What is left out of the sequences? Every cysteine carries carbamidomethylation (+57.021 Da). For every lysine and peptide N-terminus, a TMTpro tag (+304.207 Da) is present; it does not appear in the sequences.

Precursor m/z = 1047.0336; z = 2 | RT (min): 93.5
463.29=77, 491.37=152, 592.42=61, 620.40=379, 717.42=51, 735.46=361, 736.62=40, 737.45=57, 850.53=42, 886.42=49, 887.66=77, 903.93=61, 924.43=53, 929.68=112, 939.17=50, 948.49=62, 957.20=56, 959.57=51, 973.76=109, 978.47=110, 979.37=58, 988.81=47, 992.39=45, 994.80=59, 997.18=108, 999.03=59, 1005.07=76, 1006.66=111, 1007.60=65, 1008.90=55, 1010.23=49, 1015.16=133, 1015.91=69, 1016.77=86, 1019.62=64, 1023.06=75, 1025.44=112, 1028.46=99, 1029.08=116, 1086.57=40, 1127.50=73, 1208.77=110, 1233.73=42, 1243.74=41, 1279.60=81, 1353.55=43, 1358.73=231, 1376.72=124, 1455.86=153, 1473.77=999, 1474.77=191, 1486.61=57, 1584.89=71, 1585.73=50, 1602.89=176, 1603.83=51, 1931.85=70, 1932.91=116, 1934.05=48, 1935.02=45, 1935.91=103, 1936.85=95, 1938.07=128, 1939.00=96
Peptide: WEPPAGTAEDQVLGYR (99%)
Elemental formula: C88[13C]7H142N22[15N]2O29; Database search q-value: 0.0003
Peaks accounted for: 463.29 is a1+, 491.37 is b1+, 592.42 is a2+, 620.40 is b2+, 735.46 is y6+, 736.62 is y6+ 13C, 737.45 is y14++, 850.53 is y7+, 924.43 is b6-H2O+, 1086.57 is a8+, 1208.77 is y11+, 1243.74 is b9+, 1279.60 is y12+, 1358.73 is b10+, 1376.72 is y13+, 1455.86 is y14-H2O+, 1473.77 is y14+, 1474.77 is y14+ 13C, 1584.89 is y15-H2O+, 1585.73 is y15-H2O+ 13C, 1602.89 is y15+, 1603.83 is y15+ 13C

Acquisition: This one is from Homo sapiens. Sample details: strain: HEK293T; material: cell lysate, soluble fraction after heating; treatment: thermal gradient 42-62 °C (PISA); fraction: 2. The peptides result from digestion with trypsin. The spectra come from Orbitrap Eclipse, and fragmentation was by CID. Low-resolution MS/MS; allow 0.5 m/z on fragment masses.